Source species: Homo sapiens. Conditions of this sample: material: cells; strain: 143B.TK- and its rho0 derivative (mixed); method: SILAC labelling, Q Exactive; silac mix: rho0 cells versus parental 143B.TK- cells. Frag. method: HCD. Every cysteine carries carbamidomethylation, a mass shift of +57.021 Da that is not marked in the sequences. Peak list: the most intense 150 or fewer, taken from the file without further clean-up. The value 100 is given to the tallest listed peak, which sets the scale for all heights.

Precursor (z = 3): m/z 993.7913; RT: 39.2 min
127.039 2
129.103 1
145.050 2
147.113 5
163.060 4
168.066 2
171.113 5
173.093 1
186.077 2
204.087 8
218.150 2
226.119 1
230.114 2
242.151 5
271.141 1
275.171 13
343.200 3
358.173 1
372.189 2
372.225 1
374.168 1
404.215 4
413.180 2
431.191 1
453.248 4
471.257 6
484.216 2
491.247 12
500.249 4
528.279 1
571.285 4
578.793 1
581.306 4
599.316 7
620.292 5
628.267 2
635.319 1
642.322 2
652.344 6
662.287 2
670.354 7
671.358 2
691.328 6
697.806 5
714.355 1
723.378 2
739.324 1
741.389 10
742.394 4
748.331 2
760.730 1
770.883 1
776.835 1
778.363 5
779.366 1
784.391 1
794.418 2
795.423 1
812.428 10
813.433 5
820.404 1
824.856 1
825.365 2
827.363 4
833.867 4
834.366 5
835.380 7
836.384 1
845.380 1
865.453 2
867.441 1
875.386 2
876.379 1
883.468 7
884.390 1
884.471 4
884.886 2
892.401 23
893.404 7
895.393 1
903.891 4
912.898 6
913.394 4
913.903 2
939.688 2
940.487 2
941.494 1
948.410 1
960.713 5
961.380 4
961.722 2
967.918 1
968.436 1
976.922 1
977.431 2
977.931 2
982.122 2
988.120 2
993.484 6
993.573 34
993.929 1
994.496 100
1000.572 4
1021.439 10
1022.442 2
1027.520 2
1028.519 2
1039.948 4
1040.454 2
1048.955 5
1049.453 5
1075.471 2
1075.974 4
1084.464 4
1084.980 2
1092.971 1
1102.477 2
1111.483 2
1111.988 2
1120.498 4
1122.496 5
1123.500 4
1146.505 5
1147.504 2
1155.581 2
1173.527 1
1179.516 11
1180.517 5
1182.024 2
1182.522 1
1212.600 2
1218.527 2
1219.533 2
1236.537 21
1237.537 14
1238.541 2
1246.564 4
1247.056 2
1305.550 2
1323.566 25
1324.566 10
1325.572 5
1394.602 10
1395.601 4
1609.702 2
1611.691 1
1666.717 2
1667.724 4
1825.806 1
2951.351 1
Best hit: VAATQGAAAAAGSGAGTGGGTASGGTEGGSAESEGAK (confidence 99%)
Formula: C116H191N39O53
Calculated mass: 2978.3449 Da
Precursor error: +2.4 ppm
Species: Homo sapiens
Measured neutral mass: 2978.352 Da
Order taken from the database: V1-A2
Interpreted peaks: 129.10: y(1)-H2O, 147.11: y(1), 171.11: b(2), 173.09: internal AT, 218.15: y(2), 230.11: internal TQ, 242.15: b(3), 271.14: internal GAAA, 275.17: y(3), 343.20: b(4), 358.17: internal ATQG, 372.19: internal AATQ, 404.22: y(4), 453.25: b(5)-H2O, 471.26: b(5), 491.25: y(5), 528.28: b(6), 581.31: b(7)-H2O, 599.32: b(7), 620.29: y(6), 652.34: b(8)-H2O, 662.29: y(15)²⁺, 670.35: b(8), 671.36: b(8) M+1, 691.33: y(7), 697.81: y(16)²⁺, 723.38: b(9)-H2O, 739.32: y(17)-H2O²⁺, 741.39: b(9), 742.39: b(9) M+1, 748.33: y(17)²⁺, 776.84: y(18)²⁺, 778.36: y(8), 779.37: y(8) M+1, 794.42: b(10)-H2O, 795.42: b(10)-H2O M+1, 812.43: b(10), 813.43: b(10) M+1, 824.86: y(20)-H2O²⁺, 825.37: y(20)-H2O²⁺ M+1, 833.87: y(20)²⁺, 834.37: y(20)²⁺ M+1, 835.38: y(9), 836.38: y(9) M+1, 865.45: b(11)-H2O, 883.47: b(11), 884.39: y(21)²⁺, 884.47: b(11) M+1, 884.89: y(21)²⁺ M+1, 892.40: y(10), 893.40: y(10) M+1, 903.89: y(22)-H2O²⁺, 912.90: y(22)²⁺, 913.39: y(22)²⁺ M+1, 913.90: y(22)²⁺ M+2, 940.49: b(12), 941.49: b(12) M+1, 948.41: y(23)²⁺, 967.92: y(24)-H2O²⁺, 976.92: y(24)²⁺, 977.43: y(24)²⁺ M+1, 977.93: y(24)²⁺ M+2, 988.12: prec-NH3³⁺, 1021.44: y(11), 1022.44: y(11) M+1, 1027.52: b(13), 1028.52: b(13) M+1, 1039.95: y(26)-H2O²⁺, 1040.45: y(26)-H2O²⁺ M+1, 1048.96: y(26)²⁺, 1049.45: y(26)²⁺ M+1, 1075.47: y(27)-H2O²⁺, 1075.97: y(27)-H2O²⁺ M+1, 1084.46: y(27)²⁺, 1111.48: y(28)-NH3²⁺, 1111.99: y(28)-NH3²⁺ M+1, 1122.50: y(12), 1123.50: y(12) M+1, 1146.51: y(29)-H2O²⁺, 1155.58: b(15), 1179.52: y(13), 1180.52: y(13) M+1, 1182.02: y(30)-H2O²⁺, 1182.52: y(30)-H2O²⁺ M+1, 1212.60: b(16), 1218.53: y(14)-H2O, 1219.53: y(14)-H2O M+1, 1236.54: y(14), 1237.54: y(14) M+1, 1238.54: y(14) M+2, 1305.55: y(15)-H2O, 1323.57: y(15), 1324.57: y(15) M+1, 1325.57: y(15) M+2, 1394.60: y(16), 1395.60: y(16) M+1, 1609.70: y(19), 1666.72: y(20), 1667.72: y(20) M+1